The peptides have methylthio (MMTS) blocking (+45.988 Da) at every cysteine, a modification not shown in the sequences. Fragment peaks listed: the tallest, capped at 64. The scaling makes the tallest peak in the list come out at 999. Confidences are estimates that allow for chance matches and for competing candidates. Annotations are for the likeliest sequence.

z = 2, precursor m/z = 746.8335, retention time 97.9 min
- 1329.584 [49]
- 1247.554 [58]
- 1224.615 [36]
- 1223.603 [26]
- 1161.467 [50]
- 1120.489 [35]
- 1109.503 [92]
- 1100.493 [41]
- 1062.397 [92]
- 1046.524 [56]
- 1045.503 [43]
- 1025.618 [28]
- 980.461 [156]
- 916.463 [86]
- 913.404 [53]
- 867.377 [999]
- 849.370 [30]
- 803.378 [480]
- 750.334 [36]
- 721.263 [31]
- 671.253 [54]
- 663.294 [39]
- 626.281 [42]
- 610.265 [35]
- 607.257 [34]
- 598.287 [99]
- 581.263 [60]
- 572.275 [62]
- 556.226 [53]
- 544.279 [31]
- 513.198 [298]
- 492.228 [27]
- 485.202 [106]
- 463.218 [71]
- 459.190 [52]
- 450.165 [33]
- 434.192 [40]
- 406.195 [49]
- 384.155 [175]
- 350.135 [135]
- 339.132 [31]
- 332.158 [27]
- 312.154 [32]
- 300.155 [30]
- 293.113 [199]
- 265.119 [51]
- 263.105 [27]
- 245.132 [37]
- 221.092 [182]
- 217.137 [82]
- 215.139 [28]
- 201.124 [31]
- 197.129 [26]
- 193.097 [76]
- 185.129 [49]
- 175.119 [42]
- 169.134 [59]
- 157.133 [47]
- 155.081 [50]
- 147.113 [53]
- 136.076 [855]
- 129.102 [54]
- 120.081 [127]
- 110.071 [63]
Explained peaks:
147.11 y1
556.23 y4
671.25 y5
867.38 y7
434.19 y7^2
980.46 y8
1109.50 y9
1329.58 y11
221.09 b2
384.16 b3
513.20 b4
626.28 b5
129.10 y1-H2O
492.23 y4-CH4SO
607.26 y5-CH4SO
803.38 y7-CH4SO
849.37 y7-H2O
916.46 y8-CH4SO
1045.50 y9-CH4SO
193.10 a2
485.20 a4
598.29 a5
169.13 internal-PV-CO
197.13 internal-PV
265.12 internal-YE-CO
293.11 internal-YE
312.15 internal-PVD
350.14 internal-GYE
406.20 internal-YEI
459.19 internal-PVDM[+15.9949]
463.22 internal-GYEI
572.28 internal-PVDM[+15.9949]L
136.08 imm. Y
Interpretation: YGYEIPVDM[+15.9949]LCK (confidence 0.99)
Chemical formula: C66H101N13O20S3 | Monoisotopic mass: 1491.6448 Da | Explained intensity: 77% | Cleavages seen: 8 of 11 | From protein: Proteasome subunit alpha type-6 (Psma6, P60901) | Location: 105-116 | Organism: Rattus norvegicus

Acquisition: In terms of species, the sample is from Rattus norvegicus. Sample conditions: strain: BXH6 recombinant inbred; material: liver; genotype: Tuft1 nonsense mutant. The digesting enzyme was trypsin. The instrument in this experiment was Orbitrap Exploris 480; ions were fragmented by HCD.